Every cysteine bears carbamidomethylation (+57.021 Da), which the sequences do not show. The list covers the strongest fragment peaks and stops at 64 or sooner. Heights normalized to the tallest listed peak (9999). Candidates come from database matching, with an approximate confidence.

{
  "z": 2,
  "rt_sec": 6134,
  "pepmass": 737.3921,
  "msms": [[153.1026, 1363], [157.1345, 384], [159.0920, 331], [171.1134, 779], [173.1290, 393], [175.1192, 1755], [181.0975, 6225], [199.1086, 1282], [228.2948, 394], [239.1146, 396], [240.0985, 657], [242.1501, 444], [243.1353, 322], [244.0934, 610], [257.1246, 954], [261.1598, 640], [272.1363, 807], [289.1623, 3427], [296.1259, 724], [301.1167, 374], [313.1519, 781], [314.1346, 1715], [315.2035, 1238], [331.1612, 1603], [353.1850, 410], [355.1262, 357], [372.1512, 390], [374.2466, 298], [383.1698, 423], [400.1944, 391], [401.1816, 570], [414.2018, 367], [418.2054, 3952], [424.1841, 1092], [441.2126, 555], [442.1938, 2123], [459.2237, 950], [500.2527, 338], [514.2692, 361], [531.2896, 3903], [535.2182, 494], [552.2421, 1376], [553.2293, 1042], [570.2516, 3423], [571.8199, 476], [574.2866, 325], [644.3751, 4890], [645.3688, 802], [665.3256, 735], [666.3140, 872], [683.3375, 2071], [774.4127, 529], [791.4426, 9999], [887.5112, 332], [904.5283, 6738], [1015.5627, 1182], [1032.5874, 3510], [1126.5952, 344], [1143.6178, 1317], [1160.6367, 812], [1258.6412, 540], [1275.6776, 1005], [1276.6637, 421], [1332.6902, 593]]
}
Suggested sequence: (+42.01)-VGDQQLFLIENR
Confidence in the match: toss-up
Interpreted peaks: y6 (791.4426); y7 (904.5283); b2-H2O (181.0975); y5 (644.3751); y3 (418.2054); y4 (531.2896); y8 (1032.5874); y2 (289.1623); b5 (570.2516); b4 (442.1938); b6 (683.3375); y1 (175.1192); b3 (314.1346); b5-H2O (552.2421); y9-NH3 (1143.6178); b2 (199.1086); y8-NH3 (1015.5627); b4-H2O (424.1841); b5-NH3 (553.2293); y10 (1275.6776); internal QQ (257.1246); b6-NH3 (666.3140); y9 (1160.6367); y2-NH3 (272.1363); a2 (171.1134); b6-H2O (665.3256); b3-H2O (296.1259); internal LF (261.1598); internal DQ (244.0934); y11 (1332.6902); y3-NH3 (401.1816); y10-NH3 (1258.6412); y6-NH3 (774.4127); y9-H2O^2 (571.8199); internal QL (242.1501); y3-H2O (400.1944); internal DQQ (372.1512); internal GDQ (301.1167); a4 (414.2018); y4-NH3 (514.2692); internal IE (243.1353); internal LFL (374.2466)

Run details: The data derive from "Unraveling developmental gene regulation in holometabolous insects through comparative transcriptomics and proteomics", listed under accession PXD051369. Sample origin: Bombyx mori. enzyme=trypsin. The measurements used Orbitrap Exploris 480 as the mass spectrometer and HCD for fragmentation.